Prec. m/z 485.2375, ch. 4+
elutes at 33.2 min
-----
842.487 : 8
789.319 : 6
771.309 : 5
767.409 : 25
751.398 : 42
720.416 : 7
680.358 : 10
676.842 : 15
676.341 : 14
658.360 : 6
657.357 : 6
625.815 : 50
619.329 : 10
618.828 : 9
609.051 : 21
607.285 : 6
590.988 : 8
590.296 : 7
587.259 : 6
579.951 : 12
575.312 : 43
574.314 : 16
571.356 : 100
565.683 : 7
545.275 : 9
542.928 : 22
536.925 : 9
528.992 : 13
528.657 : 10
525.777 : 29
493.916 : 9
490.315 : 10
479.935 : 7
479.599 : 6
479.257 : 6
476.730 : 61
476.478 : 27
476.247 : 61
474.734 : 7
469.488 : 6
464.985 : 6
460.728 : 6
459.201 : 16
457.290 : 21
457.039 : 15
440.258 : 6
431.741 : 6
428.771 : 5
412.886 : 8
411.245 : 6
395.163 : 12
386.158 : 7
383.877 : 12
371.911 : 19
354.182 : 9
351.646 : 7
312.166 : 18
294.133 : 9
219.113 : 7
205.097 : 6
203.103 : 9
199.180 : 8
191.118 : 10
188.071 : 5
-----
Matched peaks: 312.166 (y3), 459.201 (y4), 587.259 (y5), 294.133 (y5++), 351.646 (y6++), 789.319 (y7), 395.163 (y7++), 354.182 (b6++), 525.777 (b9++), 575.312 (b10++), 383.877 (b10+++), 618.828 (b11++), 412.886 (b11+++), 676.341 (b12++), 493.916 (b13+++), 542.928 (b14+++), 771.309 (y7-H2O), 386.158 (y7-H2O++), 607.285 (y11-H2O++), 619.329 (b11++ isotope), 676.842 (b12++ isotope)
Sequence: NGREHIPVFVSDQM[Oxidation]VGH (0.90)
Mods: oxidation on M14 | Molecular formula: C83H128N26O26S | Explained intensity: 28% | Protein match: Small ribosomal subunit protein uS19c (rps19, P59776) | Location: 53-69 | Observed mass: 1936.921 Da | Specificity: one end was not made by the enzyme | Order not shown by the fragments: N1-I6, P7-F9, V15-H17

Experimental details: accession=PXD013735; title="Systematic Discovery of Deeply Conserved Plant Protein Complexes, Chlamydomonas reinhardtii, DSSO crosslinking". The sample is from Chlamydomonas reinhardtii. Proteins were digested with chymotrypsin. How were the spectra acquired? On Orbitrap Fusion Lumos, using CID.